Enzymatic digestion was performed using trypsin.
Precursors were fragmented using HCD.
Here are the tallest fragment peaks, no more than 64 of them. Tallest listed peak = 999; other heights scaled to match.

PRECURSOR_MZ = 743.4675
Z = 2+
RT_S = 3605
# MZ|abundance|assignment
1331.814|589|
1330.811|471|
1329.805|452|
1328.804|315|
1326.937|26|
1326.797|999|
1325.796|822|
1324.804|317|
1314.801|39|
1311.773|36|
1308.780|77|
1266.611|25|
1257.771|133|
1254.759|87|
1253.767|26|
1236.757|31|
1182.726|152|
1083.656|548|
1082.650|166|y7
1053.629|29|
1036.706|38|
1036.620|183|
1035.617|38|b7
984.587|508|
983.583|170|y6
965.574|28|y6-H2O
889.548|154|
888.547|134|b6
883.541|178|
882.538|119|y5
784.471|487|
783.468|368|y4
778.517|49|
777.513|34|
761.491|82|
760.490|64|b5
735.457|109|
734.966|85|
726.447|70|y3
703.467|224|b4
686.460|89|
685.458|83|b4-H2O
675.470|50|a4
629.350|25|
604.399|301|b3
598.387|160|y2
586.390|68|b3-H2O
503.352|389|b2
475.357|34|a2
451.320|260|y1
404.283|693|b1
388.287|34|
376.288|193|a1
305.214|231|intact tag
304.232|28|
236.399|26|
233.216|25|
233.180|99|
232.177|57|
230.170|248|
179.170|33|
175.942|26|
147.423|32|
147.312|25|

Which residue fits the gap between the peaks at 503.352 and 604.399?
They sit 101.047 apart, and that matches threonine (T) (residue mass 101.048).

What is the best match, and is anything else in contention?
[TMTpro]-VVTVGQFK[TMTpro] [almost certain]

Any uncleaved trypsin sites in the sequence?
None present.